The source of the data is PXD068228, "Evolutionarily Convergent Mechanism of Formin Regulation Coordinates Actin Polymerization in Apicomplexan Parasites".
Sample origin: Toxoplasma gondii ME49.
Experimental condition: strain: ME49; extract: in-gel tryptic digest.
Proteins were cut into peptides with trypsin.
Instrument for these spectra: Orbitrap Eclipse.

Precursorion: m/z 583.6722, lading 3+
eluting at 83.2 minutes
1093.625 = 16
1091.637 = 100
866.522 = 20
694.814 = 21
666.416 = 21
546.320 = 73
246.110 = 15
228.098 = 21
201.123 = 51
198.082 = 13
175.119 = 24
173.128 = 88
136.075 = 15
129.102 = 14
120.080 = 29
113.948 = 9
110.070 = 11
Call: SLLSSAVPQSLHLQLR
Confidence in the match: 0.90
Molecular formula: C77H133N23O23
Theoretical neutral mass: 1747.9945 Da
Precursor error: +0.2 ppm
Protein: C2 domain-containing protein (TGME49_203240, S8GE76)
Organism: Toxoplasma gondii
Precursor neutral mass: 1747.995 Da
Ions assigned:
1093.625 = 16 "?"
1091.637 = 100 "y9+"
866.522 = 20 "y7+"
694.814 = 21 "?"
666.416 = 21 "?"
546.320 = 73 "y9++"
246.110 = 15 "int. SSA"
228.098 = 21 "int. SSA-H2O"
201.123 = 51 "b2+"
198.082 = 13 "?"
175.119 = 24 "y1+"
173.128 = 88 "a2+"
136.075 = 15 "?"
129.102 = 14 "?"
120.080 = 29 "?"
113.948 = 9 "?"
110.070 = 11 "Imm-H"